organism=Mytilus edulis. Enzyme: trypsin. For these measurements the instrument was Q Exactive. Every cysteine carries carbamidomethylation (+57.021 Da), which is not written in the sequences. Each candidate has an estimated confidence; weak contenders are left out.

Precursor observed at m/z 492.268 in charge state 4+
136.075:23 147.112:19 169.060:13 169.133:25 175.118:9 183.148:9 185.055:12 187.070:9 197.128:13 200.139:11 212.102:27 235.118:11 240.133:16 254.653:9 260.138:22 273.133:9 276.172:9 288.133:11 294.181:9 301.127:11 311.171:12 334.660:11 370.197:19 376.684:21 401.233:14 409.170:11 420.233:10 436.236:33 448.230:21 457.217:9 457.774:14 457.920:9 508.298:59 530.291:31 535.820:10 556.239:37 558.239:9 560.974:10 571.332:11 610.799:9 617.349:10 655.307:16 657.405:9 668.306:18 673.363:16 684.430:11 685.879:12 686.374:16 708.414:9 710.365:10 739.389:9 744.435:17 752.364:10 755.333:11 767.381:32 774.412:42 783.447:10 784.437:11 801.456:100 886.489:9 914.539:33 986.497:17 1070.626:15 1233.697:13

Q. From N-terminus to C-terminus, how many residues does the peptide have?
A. Residue count: 19.

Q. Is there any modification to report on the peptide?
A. No modification to report.

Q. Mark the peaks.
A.
immonium Y: 136.075
y1: 147.112
b2-H2O: 169.060
b2: 187.070
internal-VPN: 311.171
y8++: 401.233
internal-PNVH: 448.230
internal-VHYG: 457.217
y9++: 457.774
y11++: 535.820
y16+++: 560.974
y12++: 617.349
y6: 657.405
y13++: 685.879
y7: 744.435
y8-H2O: 783.447
y8-NH3: 784.437
y8: 801.456
y9: 914.539
y11: 1070.626
y12: 1233.697

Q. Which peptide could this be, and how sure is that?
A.
- EGVPNVHYGVIGSGRPVTK: almost certain, 99%

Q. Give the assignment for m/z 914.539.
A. The peak at m/z 914.539 comes from y9, that is, the last 9 residues (IGSGRPVTK), charge 1+.

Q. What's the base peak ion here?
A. The peak at m/z 801.456 is y8: the last 8 residues (GSGRPVTK), charge 1+.